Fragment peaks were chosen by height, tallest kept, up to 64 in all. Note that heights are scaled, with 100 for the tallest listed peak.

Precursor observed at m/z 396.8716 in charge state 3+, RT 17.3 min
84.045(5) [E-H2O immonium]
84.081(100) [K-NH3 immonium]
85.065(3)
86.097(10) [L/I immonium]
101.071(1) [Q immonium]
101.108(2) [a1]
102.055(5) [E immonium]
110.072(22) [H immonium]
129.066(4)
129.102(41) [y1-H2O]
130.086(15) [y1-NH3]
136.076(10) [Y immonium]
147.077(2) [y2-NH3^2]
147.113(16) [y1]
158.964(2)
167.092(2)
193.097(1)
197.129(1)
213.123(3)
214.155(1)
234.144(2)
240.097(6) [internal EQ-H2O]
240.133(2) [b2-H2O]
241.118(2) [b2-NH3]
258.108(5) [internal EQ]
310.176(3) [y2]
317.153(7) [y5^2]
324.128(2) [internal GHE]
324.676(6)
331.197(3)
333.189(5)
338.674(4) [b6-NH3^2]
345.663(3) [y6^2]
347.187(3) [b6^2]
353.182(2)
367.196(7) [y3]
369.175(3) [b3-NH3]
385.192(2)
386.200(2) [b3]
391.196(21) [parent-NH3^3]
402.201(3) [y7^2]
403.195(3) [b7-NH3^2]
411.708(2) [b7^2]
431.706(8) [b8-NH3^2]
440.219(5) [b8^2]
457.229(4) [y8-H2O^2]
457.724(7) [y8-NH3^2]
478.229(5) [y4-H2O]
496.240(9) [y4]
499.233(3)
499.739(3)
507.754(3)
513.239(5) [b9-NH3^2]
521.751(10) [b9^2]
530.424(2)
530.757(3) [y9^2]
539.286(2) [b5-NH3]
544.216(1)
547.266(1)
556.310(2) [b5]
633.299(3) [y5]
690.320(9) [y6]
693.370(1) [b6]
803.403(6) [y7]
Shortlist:
1. KEQLGHEGYK | confident, 99%
PTMs: none
Chemical formula: C52H81N15O17
Mass error: -0.4 ppm
Bonds covered: 8 of 9
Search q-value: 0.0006
Order not shown by the fragments: E2-Q3

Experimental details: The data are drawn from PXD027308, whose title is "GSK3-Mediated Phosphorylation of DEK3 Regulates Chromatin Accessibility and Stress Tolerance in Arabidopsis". The origin of the sample is Arabidopsis thaliana. The digestion used trypsin. Mass spectrometer Q Exactive, fragmentation HCD.